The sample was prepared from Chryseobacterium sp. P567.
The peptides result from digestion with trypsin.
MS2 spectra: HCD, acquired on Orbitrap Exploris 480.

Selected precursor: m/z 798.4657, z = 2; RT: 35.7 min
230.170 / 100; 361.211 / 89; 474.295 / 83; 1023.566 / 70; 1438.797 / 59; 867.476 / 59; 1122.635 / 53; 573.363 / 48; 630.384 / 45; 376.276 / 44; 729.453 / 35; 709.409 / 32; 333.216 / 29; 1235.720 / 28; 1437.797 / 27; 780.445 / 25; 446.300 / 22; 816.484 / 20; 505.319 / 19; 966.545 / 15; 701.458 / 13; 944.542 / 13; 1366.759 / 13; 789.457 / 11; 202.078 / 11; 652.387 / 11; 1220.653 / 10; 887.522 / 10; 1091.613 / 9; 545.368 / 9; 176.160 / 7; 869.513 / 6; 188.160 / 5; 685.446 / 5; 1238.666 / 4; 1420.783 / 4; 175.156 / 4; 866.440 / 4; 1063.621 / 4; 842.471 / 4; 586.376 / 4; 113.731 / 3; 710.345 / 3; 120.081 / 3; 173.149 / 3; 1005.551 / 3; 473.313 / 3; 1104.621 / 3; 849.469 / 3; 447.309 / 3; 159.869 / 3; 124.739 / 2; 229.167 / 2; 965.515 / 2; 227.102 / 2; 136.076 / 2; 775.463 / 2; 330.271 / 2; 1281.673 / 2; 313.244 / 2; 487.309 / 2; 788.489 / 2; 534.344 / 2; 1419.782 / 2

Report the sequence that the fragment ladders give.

A precursor at m/z 798.4657 with charge 2+ means a neutral mass of 1594.917 Da.

Starting from water plus a proton (19.018), the y series reads from the C-terminus:
y1 376.276: +357.258 = K(+229.16)
y2 505.319: +129.043 = E
y3 652.387: +147.068 = F
y4 709.409: +57.022 = G
y5 780.445: +71.036 = A
y6 867.476: +87.031 = S
y7 966.545: +99.069 = V
y8 1023.566: +57.021 = G
y9 1122.635: +99.069 = V
y10 1235.720: +113.085 = L/I
From the last y ion up to MH+: 360.20 = M with the terminal +229.16

b ions, from the N-terminus, starting at a proton (1.007):
b1 361.211: +360.204 = M with the terminal +229.16
b2 474.295: +113.084 = L/I
b3 573.363: +99.068 = V
b4 630.384: +57.021 = G
b5 729.453: +99.069 = V
b6 816.484: +87.031 = S
b7 887.522: +71.038 = A
b8 944.542: +57.020 = G
b9 1091.613: +147.071 = F
b10 1220.653: +129.040 = E
Step from the final b ion to the whole peptide (MH+ - H2O): 357.26 = K(+229.16)

Assigned peptide [+229.1629]-MIVGVSAGFEK[+229.1629], theoretical mass 1594.916 Da. Telling L from I takes more than these masses.

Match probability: 0.99
Ions assigned: 120.081 imm(F), 230.170 whole tag, 333.216 a1, 361.211 b1, 376.276 y1, 446.300 a2, 474.295 b2, 487.309 y2-H2O, 505.319 y2, 545.368 a3, 573.363 b3, 630.384 b4, 652.387 y3, 701.458 a5, 709.409 y4, 729.453 b5, 780.445 y5, 788.489 a6, 789.457 precursor-H2O 2+, 816.484 b6, 849.469 y6-H2O, 867.476 y6, 869.513 b7-H2O, 887.522 b7, 944.542 b8, 966.545 y7, 1005.551 y8-H2O, 1023.566 y8, 1063.621 a9, 1091.613 b9, 1104.621 y9-H2O, 1122.635 y9, 1220.653 b10, 1235.720 y10